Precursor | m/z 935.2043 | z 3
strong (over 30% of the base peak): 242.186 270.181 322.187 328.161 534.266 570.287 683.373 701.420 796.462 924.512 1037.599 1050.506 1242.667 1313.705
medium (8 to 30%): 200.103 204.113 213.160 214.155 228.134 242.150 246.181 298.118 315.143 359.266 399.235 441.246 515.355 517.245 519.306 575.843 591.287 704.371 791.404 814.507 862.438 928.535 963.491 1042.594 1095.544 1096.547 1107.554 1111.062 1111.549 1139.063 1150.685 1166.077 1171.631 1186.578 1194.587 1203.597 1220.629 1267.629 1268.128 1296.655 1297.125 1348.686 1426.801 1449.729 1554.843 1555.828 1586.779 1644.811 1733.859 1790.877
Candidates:
1. (+57.02)-AAQIELLQLLVQIAAENNLGEGVIVK - moderate
Peak annotations: 200.103 b2, 213.160 int LV, 214.155 int QI-CO, 228.134 int VQ, 242.150 int QI, 246.181 y2, 270.181 int GVI, 328.161 b3, 359.266 y3, 441.246 b4, 515.355 y5, 570.287 b5, 683.373 b6, 701.420 y7, 796.462 b7, 814.507 y8, 924.512 b8, 1037.599 b9, 1042.594 y10, 1150.685 b10, 1171.631 y11, 1242.667 y12, 1313.705 y13, 1426.801 y14, 1554.843 y15

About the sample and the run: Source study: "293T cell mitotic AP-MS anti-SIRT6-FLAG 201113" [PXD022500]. The sample is from Homo sapiens. Sample details: strain: HEK293T; material: cells; treatment: paclitaxel (mitotic arrest); time: mitosis; medium: DMEM with 10% fetal bovine serum; extract: anti-FLAG immunoprecipitation, in-gel digest. Protease used: trypsin. Fragmentation was carried out by HCD, with Q Exactive HF as the instrument.